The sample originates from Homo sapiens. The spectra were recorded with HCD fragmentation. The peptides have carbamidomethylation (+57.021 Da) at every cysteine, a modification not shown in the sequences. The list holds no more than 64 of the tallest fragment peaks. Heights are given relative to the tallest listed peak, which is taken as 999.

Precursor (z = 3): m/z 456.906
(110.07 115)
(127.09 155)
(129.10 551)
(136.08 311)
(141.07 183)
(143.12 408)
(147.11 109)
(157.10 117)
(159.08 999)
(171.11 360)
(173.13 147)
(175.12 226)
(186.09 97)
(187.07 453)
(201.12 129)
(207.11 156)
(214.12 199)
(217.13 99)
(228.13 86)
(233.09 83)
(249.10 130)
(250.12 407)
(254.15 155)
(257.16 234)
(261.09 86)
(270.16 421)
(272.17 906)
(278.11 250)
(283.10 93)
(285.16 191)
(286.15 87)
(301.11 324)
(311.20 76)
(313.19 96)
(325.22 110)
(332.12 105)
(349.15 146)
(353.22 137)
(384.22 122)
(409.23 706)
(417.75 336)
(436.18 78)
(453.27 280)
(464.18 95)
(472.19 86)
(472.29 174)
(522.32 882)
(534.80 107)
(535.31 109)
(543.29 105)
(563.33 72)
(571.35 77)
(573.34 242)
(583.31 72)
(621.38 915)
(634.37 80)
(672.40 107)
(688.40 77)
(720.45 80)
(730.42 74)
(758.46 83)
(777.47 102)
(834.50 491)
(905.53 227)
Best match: DANYAGGVVLHPR (confident, 99%)
Chemical formula: C60H93N19O18; Calculated mass: 1367.6946 Da; From protein: Disintegrin and metalloproteinase domain-containing protein 2 (ADAM2, Q99965); Location: 288-300; Species: Homo sapiens; Precursor neutral mass: 1367.696 Da
Annotation: a2 159.08, y5 621.38, y2 272.17, y4 522.32, y3 409.23, int. GV-CO 129.10, y8 834.50, b2 187.07, int. NY-CO 250.12, y8^2+ 417.75, b3 301.11, imm. Y 136.08, y9^2+ 453.27, int. NY 278.11, y9 905.53, y1 175.12, int. GGV 214.12, int. AGGV 285.16, int. ANY 349.15, int. GV 157.10, imm. H 110.07, y10^2+ iso1 535.31, y10^2+ 534.80, y7 777.47, int. AN 186.09, int. GGVV 313.19, b4 464.18, b3-H2O 283.10, y6 720.45, a4 436.18, y5^2+ 311.20, y11-NH3^2+ 583.31